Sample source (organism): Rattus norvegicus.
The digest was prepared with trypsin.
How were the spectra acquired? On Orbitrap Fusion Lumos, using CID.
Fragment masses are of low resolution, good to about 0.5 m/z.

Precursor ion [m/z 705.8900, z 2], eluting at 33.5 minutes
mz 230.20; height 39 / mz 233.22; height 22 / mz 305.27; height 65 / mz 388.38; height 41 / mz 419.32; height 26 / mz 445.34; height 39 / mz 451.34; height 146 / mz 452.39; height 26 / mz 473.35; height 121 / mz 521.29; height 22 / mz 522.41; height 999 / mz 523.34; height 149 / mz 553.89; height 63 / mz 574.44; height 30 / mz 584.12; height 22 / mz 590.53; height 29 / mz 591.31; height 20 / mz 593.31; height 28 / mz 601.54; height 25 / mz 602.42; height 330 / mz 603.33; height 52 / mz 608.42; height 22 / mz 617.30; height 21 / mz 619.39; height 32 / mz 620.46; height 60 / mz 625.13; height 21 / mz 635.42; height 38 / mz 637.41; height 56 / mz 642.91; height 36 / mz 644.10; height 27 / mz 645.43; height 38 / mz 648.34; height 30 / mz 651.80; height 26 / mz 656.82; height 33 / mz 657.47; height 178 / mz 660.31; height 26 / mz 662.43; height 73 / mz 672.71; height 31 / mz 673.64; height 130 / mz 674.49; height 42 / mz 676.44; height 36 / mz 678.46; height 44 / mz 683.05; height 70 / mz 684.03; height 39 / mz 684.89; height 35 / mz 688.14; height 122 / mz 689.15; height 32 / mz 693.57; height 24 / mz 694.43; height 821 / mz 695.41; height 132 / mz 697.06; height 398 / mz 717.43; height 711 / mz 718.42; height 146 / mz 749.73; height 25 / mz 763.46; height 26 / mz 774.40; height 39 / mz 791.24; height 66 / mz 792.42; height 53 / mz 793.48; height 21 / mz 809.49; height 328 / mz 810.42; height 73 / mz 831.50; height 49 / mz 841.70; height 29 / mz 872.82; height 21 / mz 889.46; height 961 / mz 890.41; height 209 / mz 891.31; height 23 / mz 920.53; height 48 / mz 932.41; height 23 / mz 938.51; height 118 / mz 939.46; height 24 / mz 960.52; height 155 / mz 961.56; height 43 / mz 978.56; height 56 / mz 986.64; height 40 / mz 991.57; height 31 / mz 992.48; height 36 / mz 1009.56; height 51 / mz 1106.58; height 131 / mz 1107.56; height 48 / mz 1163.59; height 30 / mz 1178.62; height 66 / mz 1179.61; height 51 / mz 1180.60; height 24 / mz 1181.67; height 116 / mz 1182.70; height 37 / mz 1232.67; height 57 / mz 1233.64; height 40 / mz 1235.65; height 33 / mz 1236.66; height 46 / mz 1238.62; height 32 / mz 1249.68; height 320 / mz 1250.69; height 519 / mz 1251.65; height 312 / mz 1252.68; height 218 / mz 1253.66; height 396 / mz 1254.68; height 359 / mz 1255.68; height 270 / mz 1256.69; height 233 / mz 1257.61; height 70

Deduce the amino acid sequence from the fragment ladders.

Since the precursor at m/z 705.8900 has charge 2+, its neutral mass is 1409.765 Da.

y-ion series, C-terminus onward, starting at 19.018 (water plus a proton):
y1 451.34: +432.32 = K(+304.21)
y2 522.41: +71.07 = A
y3 637.41: +115.00 = D
y4 694.43: +57.02 = G
y5 809.49: +115.06 = D
y6 938.51: +129.02 = E
y7 1009.56: +71.05 = A
Interval from the last y ion to the full peptide (MH+): 401.21 = P with the terminal +304.21

b ions: N-terminus first, starting mass one proton (1.007):
b2 473.35: +472.34 = a gap, perhaps A + P, after taking off the terminal +304.21
b3 602.42: +129.07 = E
b4 717.43: +115.01 = D
b5 774.40: +56.97 = G
b6 889.46: +115.06 = D
b7 960.52: +71.06 = A
Remaining mass between the last b ion and MH+ - H2O: 432.24 = K(+304.21)

The peptide assignment is [TMTpro]-PAEDGDAK[TMTpro], for which the calculated mass is 1409.765 Da.

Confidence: very strong, 99%
Fragment matches: a2+ at 445.34; y1+ at 451.34; y1+ M+1 at 452.39; b2+ at 473.35; y2+ at 522.41; y2+ M+1 at 523.34; a3+ at 574.44; b3+ at 602.42; b3+ M+1 at 603.33; y3-H2O+ at 619.39; y3-NH3+ at 620.46; y3+ at 637.41; y4-H2O+ at 676.44; y4+ at 694.43; y4+ M+1 at 695.41; precursor-H2O++ at 697.06; b4+ at 717.43; b4+ M+1 at 718.42; b5+ at 774.40; y5+ at 809.49; y5+ M+1 at 810.42; b6+ at 889.46; b6+ M+1 at 890.41; y6-H2O+ at 920.53; y6+ at 938.51; y6+ M+1 at 939.46; b7+ at 960.52; b7+ M+1 at 961.56; y7-H2O+ at 991.57; y7+ at 1009.56